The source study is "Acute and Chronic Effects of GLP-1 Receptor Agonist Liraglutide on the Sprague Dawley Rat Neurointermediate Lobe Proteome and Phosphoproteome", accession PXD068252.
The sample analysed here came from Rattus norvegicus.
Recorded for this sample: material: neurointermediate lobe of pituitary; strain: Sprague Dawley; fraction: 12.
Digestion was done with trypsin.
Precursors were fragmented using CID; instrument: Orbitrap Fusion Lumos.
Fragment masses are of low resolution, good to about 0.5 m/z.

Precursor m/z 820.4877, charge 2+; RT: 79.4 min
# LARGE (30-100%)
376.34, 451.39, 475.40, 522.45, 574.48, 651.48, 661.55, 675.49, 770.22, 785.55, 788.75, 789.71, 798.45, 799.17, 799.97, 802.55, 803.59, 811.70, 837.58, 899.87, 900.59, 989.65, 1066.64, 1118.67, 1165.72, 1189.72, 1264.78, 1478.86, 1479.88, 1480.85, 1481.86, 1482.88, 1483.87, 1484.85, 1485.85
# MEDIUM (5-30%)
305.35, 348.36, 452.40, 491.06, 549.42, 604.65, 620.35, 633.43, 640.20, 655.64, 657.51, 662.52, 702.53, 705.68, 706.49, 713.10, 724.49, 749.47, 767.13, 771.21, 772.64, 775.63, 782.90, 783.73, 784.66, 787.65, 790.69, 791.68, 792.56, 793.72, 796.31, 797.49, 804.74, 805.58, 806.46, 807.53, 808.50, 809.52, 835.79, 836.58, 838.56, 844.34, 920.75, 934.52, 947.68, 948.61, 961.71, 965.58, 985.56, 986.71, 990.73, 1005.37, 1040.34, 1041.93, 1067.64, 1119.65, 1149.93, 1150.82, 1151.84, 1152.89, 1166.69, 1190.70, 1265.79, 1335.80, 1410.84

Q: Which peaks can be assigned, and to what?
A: [(451.39, "y1 +K[+304.2071]"), (522.45, "y2 +A"), (651.48, "y3 +E"), (837.58, "y4 +W"), (965.58, "y5 +Q"), (1066.64, "y6 +T"), (1165.72, "y7 +V"), (1264.78, "y8 +V"), (376.34, "b1 +[+304.2071]-A"), (475.40, "b2 +V"), (574.48, "b3 +V"), (675.49, "b4 +T"), (803.59, "b5 +Q"), (989.65, "b6 +W"), (1118.67, "b7 +E"), (1189.72, "b8 +A"), (948.61, "y5-NH3"), (657.51, "b4-H2O"), (785.55, "b5-H2O"), (348.36, "a1"), (811.70, "parent-H2O^2"), (452.40, "y1 iso1"), (804.74, "b5 iso1"), (838.56, "y4 iso1"), (990.73, "b6 iso1"), (1067.64, "y6 iso1"), (1119.65, "b7 iso1"), (1166.69, "y7 iso1"), (1190.70, "b8 iso1"), (1265.79, "y8 iso1")]

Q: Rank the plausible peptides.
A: [+304.2071]-AVVTQWEAK[+304.2071]
Assignment confidence: very high

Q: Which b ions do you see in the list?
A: b1, b2, b3, b4, b5, b6, b7 and b8.

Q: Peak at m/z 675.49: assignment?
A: The identity of the m/z 675.49 peak is b4: the first 4 residues (AVVT), charge 1+.